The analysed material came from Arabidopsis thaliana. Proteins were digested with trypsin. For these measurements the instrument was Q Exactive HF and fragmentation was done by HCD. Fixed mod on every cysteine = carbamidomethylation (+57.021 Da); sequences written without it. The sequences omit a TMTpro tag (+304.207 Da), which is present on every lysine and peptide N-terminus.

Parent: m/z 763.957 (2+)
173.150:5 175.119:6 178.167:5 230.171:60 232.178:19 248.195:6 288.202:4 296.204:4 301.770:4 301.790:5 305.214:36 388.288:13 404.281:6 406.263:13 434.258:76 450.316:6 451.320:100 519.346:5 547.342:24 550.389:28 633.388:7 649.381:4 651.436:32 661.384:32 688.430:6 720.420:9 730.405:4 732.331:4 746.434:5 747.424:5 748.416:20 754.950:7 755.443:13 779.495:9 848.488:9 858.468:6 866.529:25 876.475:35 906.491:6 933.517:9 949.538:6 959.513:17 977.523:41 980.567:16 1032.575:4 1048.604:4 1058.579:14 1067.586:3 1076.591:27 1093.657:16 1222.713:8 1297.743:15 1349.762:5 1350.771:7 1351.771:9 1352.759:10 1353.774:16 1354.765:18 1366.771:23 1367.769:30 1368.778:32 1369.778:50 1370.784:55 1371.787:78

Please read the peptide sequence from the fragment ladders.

The 2+ precursor ion, m/z 763.957, has neutral mass 1525.899 Da.

Stepping through the y ions from the C-terminus, beginning from water plus a proton (19.018):
y1 451.320: +432.302 = K(+304.21)
y2 550.389: +99.069 = V
y3 651.436: +101.047 = T
y4 779.495: +128.059 = Q
y5 866.529: +87.034 = S
y6 980.567: +114.038 = N
y7 1093.657: +113.090 = L/I
What is left from the last y ion to MH+: 433.25 = E with the terminal +304.21

In the b series, reading runs from the N-terminus and begins at a proton (1.007):
b1 434.258: +433.251 = E with the terminal +304.21
b2 547.342: +113.084 = L/I
b3 661.384: +114.042 = N
b4 748.416: +87.032 = S
b5 876.475: +128.059 = Q
b6 977.523: +101.048 = T
b7 1076.591: +99.068 = V
From the final b ion to the whole peptide (MH+ minus water): 432.31 = K(+304.21)

Answer: the peptide is ELNSQTVK, with calculated mass 1525.896 Da. These steps cannot tell L from I.

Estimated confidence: 99%
Peak identities:
305.21 → cleaved tag
406.26 → a1
434.26 → b1
451.32 → y1
519.35 → a2
547.34 → b2
550.39 → y2
633.39 → a3
651.44 → y3
661.38 → b3
720.42 → a4
730.41 → b4-H2O
748.42 → b4
754.95 → precursor-H2O++
755.44 → precursor-NH3++
779.50 → y4
858.47 → b5-H2O
866.53 → y5
876.48 → b5
959.51 → b6-H2O
977.52 → b6
980.57 → y6
1058.58 → b7-H2O
1076.59 → b7
1093.66 → y7